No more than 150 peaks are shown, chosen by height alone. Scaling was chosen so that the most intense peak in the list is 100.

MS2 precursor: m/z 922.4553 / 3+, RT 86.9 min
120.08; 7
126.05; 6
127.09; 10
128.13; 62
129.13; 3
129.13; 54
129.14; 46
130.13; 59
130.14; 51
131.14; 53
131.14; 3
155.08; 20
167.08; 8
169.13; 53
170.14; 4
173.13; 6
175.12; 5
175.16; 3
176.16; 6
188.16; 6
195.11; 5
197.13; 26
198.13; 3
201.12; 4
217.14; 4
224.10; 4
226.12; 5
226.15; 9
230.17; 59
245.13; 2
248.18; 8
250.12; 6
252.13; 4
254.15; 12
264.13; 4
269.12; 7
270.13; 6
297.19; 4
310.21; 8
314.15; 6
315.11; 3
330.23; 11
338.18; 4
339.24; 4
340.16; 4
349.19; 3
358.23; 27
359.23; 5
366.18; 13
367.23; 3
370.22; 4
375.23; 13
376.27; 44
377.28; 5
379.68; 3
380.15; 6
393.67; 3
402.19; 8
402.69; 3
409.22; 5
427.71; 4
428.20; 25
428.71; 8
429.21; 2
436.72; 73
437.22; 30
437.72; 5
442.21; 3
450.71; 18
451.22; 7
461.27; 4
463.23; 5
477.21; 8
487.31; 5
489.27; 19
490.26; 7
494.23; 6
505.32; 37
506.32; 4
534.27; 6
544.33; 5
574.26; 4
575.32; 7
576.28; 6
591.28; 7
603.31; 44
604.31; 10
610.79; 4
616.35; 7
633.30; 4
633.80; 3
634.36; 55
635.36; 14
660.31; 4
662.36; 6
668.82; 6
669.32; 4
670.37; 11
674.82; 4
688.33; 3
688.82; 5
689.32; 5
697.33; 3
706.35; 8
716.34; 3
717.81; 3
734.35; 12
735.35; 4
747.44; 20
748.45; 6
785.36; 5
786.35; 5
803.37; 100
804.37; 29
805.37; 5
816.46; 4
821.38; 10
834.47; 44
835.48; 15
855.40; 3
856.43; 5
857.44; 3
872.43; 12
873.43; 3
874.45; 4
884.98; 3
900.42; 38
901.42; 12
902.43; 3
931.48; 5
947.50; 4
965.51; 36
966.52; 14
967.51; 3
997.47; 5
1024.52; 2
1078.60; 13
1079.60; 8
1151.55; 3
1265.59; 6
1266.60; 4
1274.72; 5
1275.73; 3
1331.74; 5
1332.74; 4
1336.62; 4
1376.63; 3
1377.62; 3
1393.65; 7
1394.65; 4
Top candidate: (tmt)-QMNMS(ph)PPPGNAGPVIMSIEEK(tmt) (confidence 0.99)
Mods: a TMT 6/10/11-plex tag on the N-terminus, phosphorylation on S5 and a TMT 6/10/11-plex tag on K21 | Chemical formula: C110[13C]8H196N27[15N]2O38PS3 | Share of listed intensity explained: 75% | Bonds covered: 13 of 20 | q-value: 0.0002 | Order not fixed by the main ion series: S5-A11, P13-V14
Fragment ions:
  803.37 b5-H3PO4
  128.13 tag reporter
  130.13 tag reporter
  230.17 tag ion
  634.36 y3
  129.13 tag reporter
  131.14 tag reporter
  169.13 int(PV-CO)
  130.14 tag reporter
  129.14 tag reporter
  603.31 b3
  834.47 y5
  376.27 y1
  900.42 b6-H3PO4
  505.32 y2
  965.51 y6
  437.22 int(PPGNA)
  804.37 b5-H3PO4 isotope
  358.23 b1
  197.13 int(PV)
  155.08 int(PG)
  747.44 y4
  489.27 b2
  835.48 y5 isotope
  966.52 y6 isotope
  635.36 y3 isotope
  1078.60 y7
  366.18 int(PPGN)
  254.15 int(GPV)
  734.35 b4
  901.42 b6-H3PO4 isotope
  330.23 a1
  127.09 int(PG-CO)
  604.31 b3 isotope
  310.21 int(PVI)
  706.35 a4
  1393.65 b12-H3PO4
  616.35 y3-H2O
  269.12 int(PGN)
  575.32 a3
  173.13 int(SI-CO)
  534.27 int(PPPGNA)
  494.23 int(PPGNAG)
  1265.59 b10-H3PO4
  748.45 y4 isotope
  1274.72 y9
  463.23 int(PPPGN)
  195.11 int(PP)
  1331.74 y10
  487.31 y2-H2O
  997.47 b7-H3PO4
  226.12 int(AGP)
  805.37 b5-H3PO4 2nd isotope
  377.28 y1 isotope
  359.23 b1 isotope
  340.16 int(PGNA)
  506.32 y2 isotope
  1394.65 b12-H3PO4 isotope
  1266.60 b10-H3PO4 isotope
  735.35 b4 isotope
  201.12 int(SI)
  252.13 int(PPG)
  1336.62 b11-H3PO4
  170.14 int(PV-CO) isotope
  947.50 y6-H2O
  461.27 a2
  1332.74 y10 isotope
  217.14 int(IM-CO)
  816.46 y5-H2O
  349.19 int(PPPG)
  716.34 b4-H2O
  1275.73 y9 isotope
  367.23 int(GPVI)
  131.14 tag reporter
  198.13 int(PV) isotope
  967.51 y6 2nd isotope
  1151.55 b9-H3PO4
  902.43 b6-H3PO4 2nd isotope
  129.13 tag reporter
  245.13 int(IM)

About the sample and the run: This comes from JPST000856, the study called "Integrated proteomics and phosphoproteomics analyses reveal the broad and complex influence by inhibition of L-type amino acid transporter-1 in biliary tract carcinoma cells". The analysed material came from Homo sapiens. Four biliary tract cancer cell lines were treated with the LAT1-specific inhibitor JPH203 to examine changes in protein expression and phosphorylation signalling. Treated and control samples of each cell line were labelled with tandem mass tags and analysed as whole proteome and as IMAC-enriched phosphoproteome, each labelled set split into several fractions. Sample conditions: strain: KKU-213; material: biliary tract cancer cells; extract: IMAC phosphopeptide enrichment. The digest was prepared with trypsin. Spectra were acquired on Q Exactive.